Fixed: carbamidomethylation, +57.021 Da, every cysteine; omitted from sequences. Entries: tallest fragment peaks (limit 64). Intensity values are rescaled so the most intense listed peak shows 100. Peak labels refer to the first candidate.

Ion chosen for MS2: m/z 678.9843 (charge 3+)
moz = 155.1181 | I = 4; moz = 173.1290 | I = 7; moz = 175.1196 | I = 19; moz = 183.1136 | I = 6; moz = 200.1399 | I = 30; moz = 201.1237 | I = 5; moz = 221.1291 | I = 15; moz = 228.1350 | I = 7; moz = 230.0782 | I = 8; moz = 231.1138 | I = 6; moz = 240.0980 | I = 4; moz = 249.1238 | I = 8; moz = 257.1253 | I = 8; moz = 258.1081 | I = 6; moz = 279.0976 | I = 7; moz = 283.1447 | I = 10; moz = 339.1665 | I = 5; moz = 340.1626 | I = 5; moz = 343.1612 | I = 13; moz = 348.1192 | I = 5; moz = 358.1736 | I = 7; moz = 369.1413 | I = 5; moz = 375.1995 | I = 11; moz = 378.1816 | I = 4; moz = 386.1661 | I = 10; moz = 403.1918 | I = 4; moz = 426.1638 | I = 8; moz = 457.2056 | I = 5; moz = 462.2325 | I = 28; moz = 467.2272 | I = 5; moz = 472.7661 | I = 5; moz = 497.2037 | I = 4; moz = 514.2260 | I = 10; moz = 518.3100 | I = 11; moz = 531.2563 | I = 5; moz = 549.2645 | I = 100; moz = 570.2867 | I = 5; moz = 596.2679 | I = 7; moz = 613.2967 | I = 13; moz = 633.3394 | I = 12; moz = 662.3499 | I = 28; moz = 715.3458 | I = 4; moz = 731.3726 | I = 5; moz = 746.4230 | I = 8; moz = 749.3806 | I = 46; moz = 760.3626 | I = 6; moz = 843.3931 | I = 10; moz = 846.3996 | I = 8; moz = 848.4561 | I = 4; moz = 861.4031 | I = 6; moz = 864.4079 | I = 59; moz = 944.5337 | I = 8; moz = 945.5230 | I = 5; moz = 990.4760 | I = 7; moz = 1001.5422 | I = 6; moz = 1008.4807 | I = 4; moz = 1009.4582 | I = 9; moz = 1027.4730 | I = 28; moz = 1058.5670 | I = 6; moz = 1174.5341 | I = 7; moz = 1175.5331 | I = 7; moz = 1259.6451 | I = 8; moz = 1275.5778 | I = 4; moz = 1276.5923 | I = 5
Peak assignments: 549.2645 y5, 864.4079 y8, 749.3806 y7, 200.1399 internal QV-CO, 1027.4730 y9, 462.2325 y4, 662.3499 y6, 175.1196 y1, 221.1291 internal FT-CO, 613.2967 b6, 375.1995 y3, 386.1661 b4, 514.2260 b5, 843.3931 b8-H2O, 1009.4582 y9-H2O, 257.1253 b3, 249.1238 internal FT, 846.3996 y8-H2O, 426.1638 internal FYD, 228.1350 internal QV, 279.0976 internal YD, 596.2679 b6-NH3, 1175.5331 y10 iso1, 173.1290 internal SL-CO, 358.1736 y3-NH3, 990.4760 b9-H2O, 1174.5341 y10, 760.3626 b7, 258.1081 internal QE, 231.1138 internal FT-H2O, 183.1136 internal SL-H2O, 861.4031 b8, 531.2563 y5-H2O, 1276.5923 y11 iso1, 369.1413 b4-NH3, 201.1237 internal SL, 731.3726 y7-H2O, 240.0980 b3-NH3, 1008.4807 b9, 1275.5778 y11, 497.2037 b5-NH3
Top hit: AGQEQVFTFYDSLSSAER (prob. 99%)
Elemental formula: C89H131N23O32
Calculated monoisotopic mass: 2033.9330 Da
Share of listed intensity explained: 79%
From protein: UDP-N-acetylglucosamine diphosphorylase (FUG_LOCUS258035, A0A2H3HQG1)
Neutral mass: 2033.931 Da

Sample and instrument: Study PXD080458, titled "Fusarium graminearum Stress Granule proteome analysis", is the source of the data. The sample analysed here came from Fusarium graminearum. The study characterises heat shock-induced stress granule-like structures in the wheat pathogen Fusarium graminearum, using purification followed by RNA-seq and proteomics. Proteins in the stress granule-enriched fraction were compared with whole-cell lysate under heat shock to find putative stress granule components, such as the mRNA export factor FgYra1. Sample details: extract: stress granule-enriched fraction. Protein cleavage by trypsin. Measurements were performed with Q Exactive as the instrument.